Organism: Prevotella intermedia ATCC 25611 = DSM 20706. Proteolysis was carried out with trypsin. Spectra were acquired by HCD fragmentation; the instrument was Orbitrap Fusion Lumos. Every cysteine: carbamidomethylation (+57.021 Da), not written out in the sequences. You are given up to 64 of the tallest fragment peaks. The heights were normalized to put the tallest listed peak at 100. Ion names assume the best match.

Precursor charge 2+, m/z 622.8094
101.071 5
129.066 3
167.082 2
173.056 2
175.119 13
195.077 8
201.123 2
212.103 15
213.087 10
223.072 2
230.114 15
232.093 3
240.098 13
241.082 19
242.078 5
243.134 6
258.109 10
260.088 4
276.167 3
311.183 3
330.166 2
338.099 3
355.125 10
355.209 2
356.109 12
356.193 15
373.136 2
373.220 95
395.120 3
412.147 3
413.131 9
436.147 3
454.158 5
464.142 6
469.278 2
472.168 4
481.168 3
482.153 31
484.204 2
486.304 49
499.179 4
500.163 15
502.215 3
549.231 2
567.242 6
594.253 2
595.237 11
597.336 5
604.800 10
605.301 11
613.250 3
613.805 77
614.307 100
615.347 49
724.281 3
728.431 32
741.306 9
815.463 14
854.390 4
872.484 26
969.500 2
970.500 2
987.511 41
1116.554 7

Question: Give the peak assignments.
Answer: 175.119 -> y1 +R, 276.167 -> y2 +T, 373.220 -> y3 +P, 486.304 -> y4 +I, 615.347 -> y5 +E, 728.431 -> y6 +L, 815.463 -> y7 +S, 872.484 -> y8 +G, 987.511 -> y9 +D, 1116.554 -> y10 +E, 258.109 -> b2 +QE, 373.136 -> b3 +D, 355.209 -> y3-H2O, 356.193 -> y3-NH3, 469.278 -> y4-NH3, 597.336 -> y5-H2O, 969.500 -> y9-H2O, 240.098 -> b2-H2O, 241.082 -> b2-NH3, 355.125 -> b3-H2O, 356.109 -> b3-NH3, 412.147 -> b4-H2O, 413.131 -> b4-NH3, 499.179 -> b5-H2O, 500.163 -> b5-NH3, 613.250 -> b6-NH3, 741.306 -> b7-H2O, 854.390 -> b8-H2O, 101.071 -> a1, 230.114 -> a2, 613.805 -> precursor-H2O^2, 173.056 -> int DG, 201.123 -> int SL, 242.078 -> int DGS-H2O, 243.134 -> int LE, 260.088 -> int DGS, 330.166 -> int SLE, 614.307 -> precursor-H2O^2 iso1, 970.500 -> y9-H2O iso1

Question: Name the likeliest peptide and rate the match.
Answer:
#1 QEDGSLEIPTR (99%)

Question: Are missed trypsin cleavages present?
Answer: Zero missed sites.